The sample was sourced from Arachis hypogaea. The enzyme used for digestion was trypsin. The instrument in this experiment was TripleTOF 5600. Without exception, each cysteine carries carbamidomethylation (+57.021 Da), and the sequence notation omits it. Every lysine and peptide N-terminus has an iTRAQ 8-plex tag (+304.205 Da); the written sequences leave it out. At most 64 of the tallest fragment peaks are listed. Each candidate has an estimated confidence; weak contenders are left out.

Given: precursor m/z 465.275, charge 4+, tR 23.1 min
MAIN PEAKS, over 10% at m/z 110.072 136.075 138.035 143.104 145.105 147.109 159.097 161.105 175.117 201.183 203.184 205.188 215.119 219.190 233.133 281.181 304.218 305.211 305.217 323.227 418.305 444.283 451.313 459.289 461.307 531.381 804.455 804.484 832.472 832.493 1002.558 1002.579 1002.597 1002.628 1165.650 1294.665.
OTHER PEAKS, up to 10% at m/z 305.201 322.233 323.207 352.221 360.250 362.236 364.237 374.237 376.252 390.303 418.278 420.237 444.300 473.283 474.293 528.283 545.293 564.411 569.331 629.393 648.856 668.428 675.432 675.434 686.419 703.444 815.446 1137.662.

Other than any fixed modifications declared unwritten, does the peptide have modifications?
No, none.

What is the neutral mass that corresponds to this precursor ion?
In daltons, 1857.071, from (m/z − 1.00728) × 4.

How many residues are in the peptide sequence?
Number of residues: 10.

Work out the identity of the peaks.
451.313 y_1+, 564.411 y_2+, 461.307 b_1+, 703.444 b_3+, 352.221 b_3++, 832.493 b_4+, 473.283 b_5++, 1002.597 b_6+, 1165.650 b_7+, 420.237 y_4-NH3++, 1137.662 y_7-H2O+, 569.331 y_7-H2O++, 686.419 b_3-NH3+, 815.446 b_4-NH3+, 675.434 a_3+, 804.484 a_4+, 136.075 imm(Y), 305.211 intact tag

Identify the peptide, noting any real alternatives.
1. RLEELGYELK: high

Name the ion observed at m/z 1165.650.
m/z 1165.650 = b_7+; the first 7 residues (RLEELGY), charge 1+.

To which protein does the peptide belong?
2-isopropylmalate synthase (Ahy_B09g099473, A0A444XTV0), residues 427 to 436; the same sequence is also encoded elsewhere (other genes: 2).